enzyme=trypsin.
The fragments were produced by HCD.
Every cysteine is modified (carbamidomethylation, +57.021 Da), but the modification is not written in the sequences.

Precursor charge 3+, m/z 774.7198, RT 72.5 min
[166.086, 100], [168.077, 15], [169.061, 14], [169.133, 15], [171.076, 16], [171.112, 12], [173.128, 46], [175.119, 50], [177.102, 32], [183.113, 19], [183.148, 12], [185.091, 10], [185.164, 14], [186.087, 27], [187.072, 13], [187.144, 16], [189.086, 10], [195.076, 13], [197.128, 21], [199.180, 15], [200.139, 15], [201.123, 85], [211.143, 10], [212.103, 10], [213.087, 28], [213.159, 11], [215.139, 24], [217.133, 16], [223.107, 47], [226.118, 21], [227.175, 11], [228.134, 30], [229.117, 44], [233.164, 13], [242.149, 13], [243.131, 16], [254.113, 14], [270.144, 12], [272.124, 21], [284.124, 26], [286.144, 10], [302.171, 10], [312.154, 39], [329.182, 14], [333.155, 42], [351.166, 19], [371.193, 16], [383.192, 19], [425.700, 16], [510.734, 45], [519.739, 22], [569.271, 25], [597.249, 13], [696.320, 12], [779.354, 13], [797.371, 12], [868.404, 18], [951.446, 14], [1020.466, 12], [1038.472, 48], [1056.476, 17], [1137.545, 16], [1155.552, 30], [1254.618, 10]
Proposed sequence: VPGEPTDTATSVVETVTSTVQGF
Chance of being right: 99%
PTMs: none
Theoretical neutral mass: 2321.1275 Da
Precursor mass error: +4.4 ppm
Explained intensity: 36%
Cleavages seen: 11 of 22
Precursor neutral mass: 2321.138 Da
Termini: one end was not made by the enzyme
Fragment matches: 166.086: y1, 223.107: y2, 351.166: y3, 197.128: b2, 383.192: b4, 696.320: b7, 797.371: b8, 868.404: b9, 1056.476: b11, 1155.552: b12, 1254.618: b13, 333.155: y3-H2O, 779.354: b8-H2O, 951.446: b10-H2O, 1038.472: b11-H2O, 1137.545: b12-H2O, 169.133: a2, 284.124: int. PGE, 302.171: int. TVT, 329.182: int. TVQ, 597.249: int. PGEPTD